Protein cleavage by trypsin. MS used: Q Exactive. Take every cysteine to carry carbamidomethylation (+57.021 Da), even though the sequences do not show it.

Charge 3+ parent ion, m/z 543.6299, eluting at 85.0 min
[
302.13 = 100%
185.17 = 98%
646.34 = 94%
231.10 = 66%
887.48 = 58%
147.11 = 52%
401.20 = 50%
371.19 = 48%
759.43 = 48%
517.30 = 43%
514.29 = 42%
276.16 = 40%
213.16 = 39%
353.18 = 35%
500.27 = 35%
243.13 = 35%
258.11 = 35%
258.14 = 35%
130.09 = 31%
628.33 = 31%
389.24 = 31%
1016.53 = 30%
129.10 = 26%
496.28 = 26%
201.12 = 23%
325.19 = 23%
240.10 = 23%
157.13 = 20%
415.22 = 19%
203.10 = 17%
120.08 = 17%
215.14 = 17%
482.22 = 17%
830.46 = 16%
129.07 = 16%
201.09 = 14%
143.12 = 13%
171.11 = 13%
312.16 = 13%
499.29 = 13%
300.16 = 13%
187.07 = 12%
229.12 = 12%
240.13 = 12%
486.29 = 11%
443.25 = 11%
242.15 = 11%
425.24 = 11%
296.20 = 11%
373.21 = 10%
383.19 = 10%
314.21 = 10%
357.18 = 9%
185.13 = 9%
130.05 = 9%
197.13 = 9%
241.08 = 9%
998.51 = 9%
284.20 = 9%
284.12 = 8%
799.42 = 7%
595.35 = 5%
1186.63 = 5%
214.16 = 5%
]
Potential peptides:
- IVTEAVEGALEQIEK (prob. 0.99)
Chemical formula: C71H121N17O26
Calculated monoisotopic mass: 1627.8669 Da
Precursor error: +0.6 ppm
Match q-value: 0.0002
Ion assignments:
129.07 → int(GA)
129.10 → y1-H2O
130.09 → y1-NH3
143.12 → int(AV-CO)
147.11 → y1
157.13 → int(AL-CO)
171.11 → int(AV)
185.13 → int(AL)
185.17 → a2
187.07 → int(EG)
201.09 → int(EA)
201.12 → int(VT)
203.10 → int(TE-CO)
213.16 → b2
214.16 → int(QI-CO)
215.14 → int(LE-CO)
229.12 → int(VE)
231.10 → int(TE)
240.10 → int(EQ-H2O)
242.15 → int(QI)
243.13 → int(LE)
258.11 → int(EQ)
258.14 → y2-H2O
276.16 → y2
284.12 → int(TEA-H2O)
296.20 → b3-H2O
300.16 → int(EAV)
302.13 → int(TEA)
314.21 → b3
353.18 → int(LEQ-H2O)
357.18 → int(AVEG)
371.19 → int(LEQ)
389.24 → y3
401.20 → int(VTEA)
425.24 → b4-H2O
443.25 → b4
486.29 → a5
496.28 → b5-H2O
499.29 → y4-H2O
500.27 → y4-NH3
514.29 → b5
517.30 → y4
595.35 → b6-H2O
628.33 → y5-H2O
646.34 → y5
759.43 → y6
799.42 → b8
830.46 → y7
887.48 → y8
998.51 → y9-H2O
1016.53 → y9
1186.63 → y11